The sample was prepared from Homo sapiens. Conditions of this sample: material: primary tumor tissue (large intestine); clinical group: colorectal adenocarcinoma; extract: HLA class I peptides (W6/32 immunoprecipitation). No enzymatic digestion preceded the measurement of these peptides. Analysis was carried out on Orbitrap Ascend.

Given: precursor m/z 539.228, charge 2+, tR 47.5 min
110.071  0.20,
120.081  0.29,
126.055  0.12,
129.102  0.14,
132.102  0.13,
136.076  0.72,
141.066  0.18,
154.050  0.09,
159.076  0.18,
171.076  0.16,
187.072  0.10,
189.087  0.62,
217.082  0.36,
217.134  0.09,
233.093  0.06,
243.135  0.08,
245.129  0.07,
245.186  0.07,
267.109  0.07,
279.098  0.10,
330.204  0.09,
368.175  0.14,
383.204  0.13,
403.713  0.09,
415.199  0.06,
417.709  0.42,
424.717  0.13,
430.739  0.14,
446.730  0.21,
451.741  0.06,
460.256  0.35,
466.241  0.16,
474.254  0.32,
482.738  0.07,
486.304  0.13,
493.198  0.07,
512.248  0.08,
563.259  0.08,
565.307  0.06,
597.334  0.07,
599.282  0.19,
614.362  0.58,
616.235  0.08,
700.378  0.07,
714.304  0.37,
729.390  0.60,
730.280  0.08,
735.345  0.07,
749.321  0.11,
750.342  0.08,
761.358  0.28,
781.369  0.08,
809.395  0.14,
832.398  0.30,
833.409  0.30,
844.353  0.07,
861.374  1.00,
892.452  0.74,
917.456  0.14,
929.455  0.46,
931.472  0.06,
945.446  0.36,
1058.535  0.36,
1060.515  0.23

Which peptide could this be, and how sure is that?
#1 SEFDSEHNL - 99%

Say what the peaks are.
| m/z | ion |
|---|---|
| 110.071 | Imm-H |
| 120.081 | Imm-F |
| 132.102 | y1 |
| 189.087 | a2 |
| 217.082 | b2 |
| 383.204 | y3 |
| 512.248 | y4 |
| 599.282 | y5 |
| 714.304 | y6 |
| 844.353 | y7-NH3 |
| 861.374 | y7 |
Likely also present: GEYDQRPTL, charge 2, m/z 539.76; its peaks: b2 187.072, y3 330.204, y4 486.304, y5 614.362, y6 729.390, b6 749.321, y7 892.452